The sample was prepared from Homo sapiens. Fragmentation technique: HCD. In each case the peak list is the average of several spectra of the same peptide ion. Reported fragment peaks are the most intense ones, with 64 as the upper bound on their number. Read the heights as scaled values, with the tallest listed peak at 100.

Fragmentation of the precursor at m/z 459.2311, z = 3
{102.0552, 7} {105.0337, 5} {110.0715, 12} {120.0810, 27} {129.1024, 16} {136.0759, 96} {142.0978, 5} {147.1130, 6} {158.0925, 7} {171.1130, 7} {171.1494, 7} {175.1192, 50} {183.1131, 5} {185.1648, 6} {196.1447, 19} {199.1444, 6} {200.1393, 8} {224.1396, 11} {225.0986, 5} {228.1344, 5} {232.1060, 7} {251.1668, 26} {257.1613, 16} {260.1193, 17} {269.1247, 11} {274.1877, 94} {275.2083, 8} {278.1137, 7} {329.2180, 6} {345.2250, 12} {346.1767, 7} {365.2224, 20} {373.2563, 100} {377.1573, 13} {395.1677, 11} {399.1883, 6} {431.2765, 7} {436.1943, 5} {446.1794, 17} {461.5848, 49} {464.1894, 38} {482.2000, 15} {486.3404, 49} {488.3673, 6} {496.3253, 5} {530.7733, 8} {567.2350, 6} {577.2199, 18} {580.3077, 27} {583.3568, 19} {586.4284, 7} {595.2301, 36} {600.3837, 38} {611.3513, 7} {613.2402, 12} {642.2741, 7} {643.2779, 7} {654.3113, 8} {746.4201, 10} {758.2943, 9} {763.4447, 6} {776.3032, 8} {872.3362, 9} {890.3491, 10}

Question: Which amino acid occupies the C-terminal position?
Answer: The residue is arginine (R).

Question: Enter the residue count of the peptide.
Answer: The peptide has 11 residues.

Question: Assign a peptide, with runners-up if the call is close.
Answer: EQHSMYNLVVR (0.99)

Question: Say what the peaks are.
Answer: 175.1192 -> y1+, 274.1877 -> y2+, 373.2563 -> y3+, 486.3404 -> y4+, 600.3837 -> y5+, 763.4447 -> y6+, 395.1677 -> b3+, 482.2000 -> b4+, 613.2402 -> b5+, 776.3032 -> b6+, 890.3491 -> b7+, 158.0925 -> y1-NH3+, 257.1613 -> y2-NH3+, 583.3568 -> y5-NH3+, 746.4201 -> y6-NH3+, 377.1573 -> b3-H2O+, 464.1894 -> b4-H2O+, 595.2301 -> b5-H2O+, 758.2943 -> b6-H2O+, 872.3362 -> b7-H2O+, 102.0552 -> a1+, 171.1494 -> internal-VV-CO, 199.1444 -> internal-VV, 200.1393 -> internal-NL-CO, 225.0986 -> internal-HS, 228.1344 -> internal-NL, 278.1137 -> internal-YN, 110.0715 -> imm H, 136.0759 -> imm Y

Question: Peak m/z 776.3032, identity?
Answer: The m/z 776.3032 peak is b6+, meaning the first 6 residues (EQHSMY), charge 1+.

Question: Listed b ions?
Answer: b3, b4, b5, b6 and b7.